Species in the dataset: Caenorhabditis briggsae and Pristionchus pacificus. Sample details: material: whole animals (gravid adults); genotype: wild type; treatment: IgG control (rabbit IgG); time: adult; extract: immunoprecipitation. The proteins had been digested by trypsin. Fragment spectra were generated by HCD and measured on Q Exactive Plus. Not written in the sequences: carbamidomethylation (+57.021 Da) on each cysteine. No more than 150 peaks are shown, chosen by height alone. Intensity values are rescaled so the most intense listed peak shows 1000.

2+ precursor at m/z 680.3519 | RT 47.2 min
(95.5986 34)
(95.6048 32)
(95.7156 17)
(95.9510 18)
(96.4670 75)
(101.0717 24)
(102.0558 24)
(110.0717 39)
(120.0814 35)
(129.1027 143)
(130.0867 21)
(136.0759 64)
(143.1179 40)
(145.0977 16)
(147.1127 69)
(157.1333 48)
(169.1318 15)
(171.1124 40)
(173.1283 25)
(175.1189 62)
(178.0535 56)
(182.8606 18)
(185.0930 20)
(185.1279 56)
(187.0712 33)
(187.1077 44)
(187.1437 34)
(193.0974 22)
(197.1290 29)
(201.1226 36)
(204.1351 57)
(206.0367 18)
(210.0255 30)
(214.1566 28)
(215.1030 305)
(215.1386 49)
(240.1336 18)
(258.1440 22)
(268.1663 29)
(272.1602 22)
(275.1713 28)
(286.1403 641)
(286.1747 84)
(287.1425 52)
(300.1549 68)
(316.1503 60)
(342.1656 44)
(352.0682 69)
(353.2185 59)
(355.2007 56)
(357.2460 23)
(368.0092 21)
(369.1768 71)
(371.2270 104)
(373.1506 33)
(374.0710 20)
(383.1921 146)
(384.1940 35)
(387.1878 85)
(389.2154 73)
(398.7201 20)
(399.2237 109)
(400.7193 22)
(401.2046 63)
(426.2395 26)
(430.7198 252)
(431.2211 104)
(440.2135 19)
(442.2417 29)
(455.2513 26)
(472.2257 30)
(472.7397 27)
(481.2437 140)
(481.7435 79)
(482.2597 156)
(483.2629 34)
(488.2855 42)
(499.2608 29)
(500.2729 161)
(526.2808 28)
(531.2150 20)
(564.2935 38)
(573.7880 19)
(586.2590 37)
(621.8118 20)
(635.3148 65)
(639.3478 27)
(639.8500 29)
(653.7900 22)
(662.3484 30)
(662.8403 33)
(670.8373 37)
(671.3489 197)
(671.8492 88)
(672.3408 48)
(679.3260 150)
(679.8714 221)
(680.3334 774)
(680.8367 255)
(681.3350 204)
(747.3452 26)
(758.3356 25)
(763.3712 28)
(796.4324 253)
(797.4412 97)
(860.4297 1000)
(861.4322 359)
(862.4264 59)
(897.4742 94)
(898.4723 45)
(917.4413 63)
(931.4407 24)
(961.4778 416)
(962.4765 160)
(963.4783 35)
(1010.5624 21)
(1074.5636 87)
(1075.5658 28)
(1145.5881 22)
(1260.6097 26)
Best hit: VDALTPQM(+15.99)VNAGK
P(correct): 99%
Modifications: oxidation on M8 | Monoisotopic mass: 1358.6864 Da | Mass error: +2.1 ppm | Explained intensity: 62% | Bonds covered: 11 of 12 | Order taken from the database: V1-D2
Assigned peaks: 860.4297 y8, 286.1403 b3, 961.4778 y9, 861.4322 y8+i, 215.1030 b2, 796.4324 y8-CH4SO, 430.7198 y8(2+), 671.3489 precursor-H2O(2+), 500.2729 b5, 962.4765 y9+i, 482.2597 b5-H2O, 129.1027 y1-H2O, 481.2437 y9(2+), 399.2237 b4, 371.2270 a4, 431.2211 y8(2+)+i, 797.4412 y8-CH4SO+i, 897.4742 y9-CH4SO, 671.8492 precursor-H2O(2+)+i, 1074.5636 y10, 286.1747 int. ALT, 481.7435 y9(2+)+i, 389.2154 y4, 147.1127 y1, 300.1549 int. DAL, 635.3148 y6, 401.2046 int. DALT, 204.1351 y2, 185.1279 int. AL, 287.1425 b3+i, 215.1386 int. LT, 157.1333 int. AL-CO, 898.4723 y9-CH4SO+i, 187.1077 a2, 488.2855 y5, 564.2935 y11-H2O(2+), 963.4783 y9+2i, 187.1437 int. LT-CO, 483.2629 b5-H2O+i, 187.0712 int. DA, 472.2257 int. PQM(+15.99)V, 197.1290 int. LT-H2O, 268.1663 int. ALT-H2O, 763.3712 y7, 1075.5658 y10+i, 275.1713 y3, 101.0717 Q immonium, 1145.5881 y11, 258.1440 a3, 130.0867 y1-NH3, 1010.5624 y10-CH4SO, 621.8118 y12-H2O(2+), 398.7201 y8-CH4SO(2+)